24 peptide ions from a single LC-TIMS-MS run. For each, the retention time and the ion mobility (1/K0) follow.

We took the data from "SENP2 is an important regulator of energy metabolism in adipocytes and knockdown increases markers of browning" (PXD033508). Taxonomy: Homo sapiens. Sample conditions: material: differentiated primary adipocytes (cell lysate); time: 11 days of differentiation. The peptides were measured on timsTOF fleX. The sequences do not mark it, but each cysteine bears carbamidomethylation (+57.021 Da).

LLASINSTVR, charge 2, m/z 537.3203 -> 1/K0 0.837, RT 20.7 min
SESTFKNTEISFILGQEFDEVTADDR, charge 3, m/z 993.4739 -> 1/K0 0.986, RT 77.3 min
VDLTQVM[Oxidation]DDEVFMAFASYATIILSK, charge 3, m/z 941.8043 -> 1/K0 1.124, RT 81.8 min
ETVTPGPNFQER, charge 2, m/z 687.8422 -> 1/K0 0.921, RT 14.6 min
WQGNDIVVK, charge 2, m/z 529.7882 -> 1/K0 0.859, RT 19.7 min
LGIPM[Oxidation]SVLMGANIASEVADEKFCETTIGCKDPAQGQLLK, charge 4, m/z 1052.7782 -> 1/K0 1.121, RT 77.1 min
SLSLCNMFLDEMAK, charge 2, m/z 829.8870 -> 1/K0 1.052, RT 72.8 min
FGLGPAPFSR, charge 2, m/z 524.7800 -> 1/K0 0.809, RT 39.6 min
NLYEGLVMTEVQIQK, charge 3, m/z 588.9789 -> 1/K0 0.843, RT 56.7 min
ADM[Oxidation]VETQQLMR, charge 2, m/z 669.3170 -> 1/K0 0.919, RT 14.6 min
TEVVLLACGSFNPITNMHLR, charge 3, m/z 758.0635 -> 1/K0 0.953, RT 62.9 min
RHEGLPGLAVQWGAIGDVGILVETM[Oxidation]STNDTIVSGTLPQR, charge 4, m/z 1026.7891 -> 1/K0 0.959, RT 78.6 min
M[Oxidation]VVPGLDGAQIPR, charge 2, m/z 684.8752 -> 1/K0 0.953, RT 32.8 min
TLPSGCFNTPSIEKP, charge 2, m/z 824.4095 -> 1/K0 1.028, RT 33.6 min
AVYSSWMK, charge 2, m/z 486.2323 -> 1/K0 0.821, RT 29.5 min
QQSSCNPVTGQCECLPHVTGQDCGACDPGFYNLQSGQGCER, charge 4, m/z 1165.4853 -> 1/K0 0.921, RT 37.8 min
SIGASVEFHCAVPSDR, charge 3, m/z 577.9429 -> 1/K0 0.784, RT 23.7 min
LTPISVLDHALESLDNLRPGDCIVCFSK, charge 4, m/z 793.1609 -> 1/K0 0.958, RT 80.1 min
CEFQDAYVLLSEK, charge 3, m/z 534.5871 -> 1/K0 0.796, RT 53.1 min
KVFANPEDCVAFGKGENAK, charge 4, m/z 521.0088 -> 1/K0 0.841, RT 19.1 min
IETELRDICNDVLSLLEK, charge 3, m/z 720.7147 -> 1/K0 0.857, RT 79.9 min
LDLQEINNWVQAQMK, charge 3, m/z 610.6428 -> 1/K0 0.841, RT 79.0 min
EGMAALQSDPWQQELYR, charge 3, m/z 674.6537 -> 1/K0 0.840, RT 51.1 min
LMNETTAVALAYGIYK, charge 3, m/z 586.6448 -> 1/K0 0.882, RT 58.9 min